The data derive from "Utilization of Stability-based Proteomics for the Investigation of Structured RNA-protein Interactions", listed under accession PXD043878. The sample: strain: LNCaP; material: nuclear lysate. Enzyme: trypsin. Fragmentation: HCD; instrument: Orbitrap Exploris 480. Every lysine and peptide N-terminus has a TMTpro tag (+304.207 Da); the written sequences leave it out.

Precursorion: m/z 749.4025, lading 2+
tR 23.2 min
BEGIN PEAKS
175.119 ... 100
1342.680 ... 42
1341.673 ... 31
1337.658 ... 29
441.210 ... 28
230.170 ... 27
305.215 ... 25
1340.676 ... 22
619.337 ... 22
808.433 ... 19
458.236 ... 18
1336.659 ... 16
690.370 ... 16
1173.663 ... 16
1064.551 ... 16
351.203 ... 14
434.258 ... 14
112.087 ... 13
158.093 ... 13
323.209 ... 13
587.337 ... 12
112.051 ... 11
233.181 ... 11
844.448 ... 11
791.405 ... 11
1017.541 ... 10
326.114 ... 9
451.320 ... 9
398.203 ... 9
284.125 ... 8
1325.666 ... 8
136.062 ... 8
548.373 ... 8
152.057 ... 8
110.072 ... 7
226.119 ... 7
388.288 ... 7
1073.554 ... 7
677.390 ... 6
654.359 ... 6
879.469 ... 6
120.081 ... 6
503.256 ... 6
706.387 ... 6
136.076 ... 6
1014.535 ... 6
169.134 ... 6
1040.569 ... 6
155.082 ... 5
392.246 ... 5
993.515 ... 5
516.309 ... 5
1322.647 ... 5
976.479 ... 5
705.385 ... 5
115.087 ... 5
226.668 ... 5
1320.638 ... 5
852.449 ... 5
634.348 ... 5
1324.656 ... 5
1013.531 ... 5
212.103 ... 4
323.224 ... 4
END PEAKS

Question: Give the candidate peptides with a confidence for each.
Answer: EANAPGPVPGER (confidence 99%)

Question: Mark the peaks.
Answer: 175.119 = y1; 458.236 = y4; 654.359 = y6; 808.433 = y8; 879.469 = y9; 993.515 = y10; 1064.551 = y11; 434.258 = b1; 619.337 = b3; 690.370 = b4; 844.448 = b6; 1040.569 = b8; 158.093 = y1-NH3; 441.210 = y4-NH3; 791.405 = y8-NH3; 976.479 = y10-NH3; 226.119 = internal-APG; 284.125 = internal-PGE; 351.203 = internal-PGPV; 112.087 = imm R-NH3; 305.215 = cleaved tag

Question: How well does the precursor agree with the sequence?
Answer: Against the calculated m/z of 749.4027, the error is -0.2 ppm.

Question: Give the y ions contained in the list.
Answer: y1, y4, y6, y8, y9, y10 and y11.

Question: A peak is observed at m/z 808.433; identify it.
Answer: The peak at m/z 808.433 is y8: the last 8 residues (PGPVPGER), charge 1+.

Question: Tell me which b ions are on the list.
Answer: b1, b3, b4, b6 and b8.